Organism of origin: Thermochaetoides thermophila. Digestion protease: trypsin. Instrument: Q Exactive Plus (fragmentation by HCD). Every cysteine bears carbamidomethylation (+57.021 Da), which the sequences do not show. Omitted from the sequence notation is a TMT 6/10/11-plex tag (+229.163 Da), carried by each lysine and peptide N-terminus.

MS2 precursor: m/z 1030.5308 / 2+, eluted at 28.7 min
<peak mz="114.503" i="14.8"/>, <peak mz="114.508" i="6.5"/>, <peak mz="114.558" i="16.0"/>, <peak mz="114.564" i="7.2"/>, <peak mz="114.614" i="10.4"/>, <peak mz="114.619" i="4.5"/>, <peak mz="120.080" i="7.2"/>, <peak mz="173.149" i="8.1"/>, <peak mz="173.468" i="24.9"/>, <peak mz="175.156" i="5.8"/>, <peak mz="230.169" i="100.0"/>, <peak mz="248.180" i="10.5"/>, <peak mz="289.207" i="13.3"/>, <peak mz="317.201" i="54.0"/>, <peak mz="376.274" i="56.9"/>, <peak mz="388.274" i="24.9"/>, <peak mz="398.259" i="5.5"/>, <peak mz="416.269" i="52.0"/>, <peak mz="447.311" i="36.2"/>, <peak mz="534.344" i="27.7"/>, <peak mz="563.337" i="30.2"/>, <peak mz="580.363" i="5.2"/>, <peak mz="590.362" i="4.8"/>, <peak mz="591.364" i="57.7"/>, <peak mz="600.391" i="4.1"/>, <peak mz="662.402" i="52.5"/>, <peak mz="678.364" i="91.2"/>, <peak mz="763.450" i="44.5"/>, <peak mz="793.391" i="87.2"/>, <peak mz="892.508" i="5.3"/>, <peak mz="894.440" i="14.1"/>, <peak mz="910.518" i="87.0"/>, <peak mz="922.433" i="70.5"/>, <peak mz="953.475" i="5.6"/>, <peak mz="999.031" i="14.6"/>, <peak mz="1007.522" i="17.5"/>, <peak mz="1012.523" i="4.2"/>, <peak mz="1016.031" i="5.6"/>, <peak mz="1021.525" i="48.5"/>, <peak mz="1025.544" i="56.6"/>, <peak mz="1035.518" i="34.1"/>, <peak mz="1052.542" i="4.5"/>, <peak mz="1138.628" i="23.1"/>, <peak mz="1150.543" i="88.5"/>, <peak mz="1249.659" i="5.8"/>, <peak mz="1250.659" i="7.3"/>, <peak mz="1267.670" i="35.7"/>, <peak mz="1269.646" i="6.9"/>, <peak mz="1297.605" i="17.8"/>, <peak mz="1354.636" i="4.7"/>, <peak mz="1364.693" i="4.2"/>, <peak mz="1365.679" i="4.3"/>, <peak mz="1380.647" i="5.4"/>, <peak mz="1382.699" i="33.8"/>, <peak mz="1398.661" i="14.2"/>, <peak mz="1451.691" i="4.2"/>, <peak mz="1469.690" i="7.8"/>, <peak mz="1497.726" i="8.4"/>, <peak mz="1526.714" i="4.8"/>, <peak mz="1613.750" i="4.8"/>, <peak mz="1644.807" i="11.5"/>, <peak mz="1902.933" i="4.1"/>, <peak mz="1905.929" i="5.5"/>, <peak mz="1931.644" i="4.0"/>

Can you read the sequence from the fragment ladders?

Charge 2+ and m/z 1030.5308 put the neutral mass of the precursor at 2059.047 Da.

y-ion ladder, read starting at the C-terminus, from H2O plus a proton (19.018):
y1 376.274: +357.256 = K(+229.16)
y2 447.311: +71.037 = A
y3 534.344: +87.033 = S
y4 591.364: +57.020 = G
y5 662.402: +71.038 = A
y6 763.450: +101.048 = T
y7 910.518: +147.068 = F
y8 1025.544: +115.026 = D
y9 1138.628: +113.084 = L/I
y10 1267.670: +129.042 = E
y11 1382.699: +115.029 = D
y12 1497.726: +115.027 = D
Delta (MH+ - last y): 562.33 = a gap that fits F + W, after taking off the terminal +229.16 (order open)

From a start of one proton (1.007), the b ions read from the N-terminal end:
b1 317.201: +316.194 = S with the terminal +229.16
b2 416.269: +99.068 = V
b3 563.337: +147.068 = F
b4 678.364: +115.027 = D
b5 793.391: +115.027 = D
b6 922.433: +129.042 = E
b7 1035.518: +113.085 = L/I
b8 1150.543: +115.025 = D
b9 1297.605: +147.062 = F
b10 1398.661: +101.056 = T
b11 1469.690: +71.029 = A
b12 1526.714: +57.024 = G
b13 1613.750: +87.036 = S
The gap from the last b ion to the whole peptide (MH+, less water) is 428.29, which corresponds to a gap that fits A + K(+229.16) (order open)

Peptide matched to the spectrum: SVFDDEIDFTAGSAK, computed mass 2059.052 Da. The ladders do not distinguish L from I.

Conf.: firm
Explained peaks:
ion	m/z
y1	376.274
y2	447.311
y3	534.344
y4	591.364
y5	662.402
y6	763.450
y7	910.518
y8	1025.544
y9	1138.628
y10	1267.670
y11	1382.699
y12	1497.726
b1	317.201
b2	416.269
b3	563.337
b4	678.364
b5	793.391
b6	922.433
b7	1035.518
b8	1150.543
b9	1297.605
b10	1398.661
b11	1469.690
b12	1526.714
b13	1613.750
y7-H2O	892.508
y10-H2O	1249.659
y11-H2O	1364.693
y11-NH3	1365.679
b2-H2O	398.259
b10-H2O	1380.647
b11-H2O	1451.691
a1	289.207
a2	388.274
a6	894.440
a7	1007.522
precursor-H2O 2+	1021.525
immonium F	120.080
tag ion	230.169
y10-H2O M+1	1250.659